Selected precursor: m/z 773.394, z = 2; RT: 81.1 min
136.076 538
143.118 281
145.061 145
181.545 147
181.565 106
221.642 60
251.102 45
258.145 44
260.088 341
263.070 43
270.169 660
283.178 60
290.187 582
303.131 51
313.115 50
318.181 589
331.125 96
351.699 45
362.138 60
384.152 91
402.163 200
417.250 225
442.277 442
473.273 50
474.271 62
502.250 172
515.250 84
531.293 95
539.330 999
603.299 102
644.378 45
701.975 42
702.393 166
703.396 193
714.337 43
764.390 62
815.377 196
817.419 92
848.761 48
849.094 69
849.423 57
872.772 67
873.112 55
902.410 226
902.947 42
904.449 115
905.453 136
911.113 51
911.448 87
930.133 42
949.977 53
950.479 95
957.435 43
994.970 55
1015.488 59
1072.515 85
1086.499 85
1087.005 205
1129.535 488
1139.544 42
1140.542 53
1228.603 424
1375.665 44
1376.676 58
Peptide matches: {"[Carbamidomethyl]-IFVGGLSPDTPEEK": 0.80}
Peak assignments: y4 at 502.250, y5 at 603.299, y7 at 815.377, y8 at 902.410, y9 at 1015.488, y10 at 1072.515, y11 at 1129.535, y12 at 1228.603, y13 at 1375.665, b2 at 318.181, b3 at 417.250, b4 at 474.271, b5 at 531.293, b6 at 644.378, y2-H2O at 258.145, a1 at 143.118, a2 at 290.187, parent-H2O^2+ at 764.390, y13 isotope at 1376.676

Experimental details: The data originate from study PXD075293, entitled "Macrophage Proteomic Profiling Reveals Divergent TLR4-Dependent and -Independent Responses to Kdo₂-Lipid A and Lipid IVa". In terms of species, the sample is from Mus musculus. Experimental condition: strain: immortalized bone-marrow-derived macrophages (iBMDM); material: cells; genotype: wild type; treatment: Pam3CSK4 priming then transfected Kdo2-lipid A (double stimulation); time: 6 h priming then 24 h transfection. Enzyme: trypsin. How were the spectra acquired? On LTQ Orbitrap Elite, using HCD.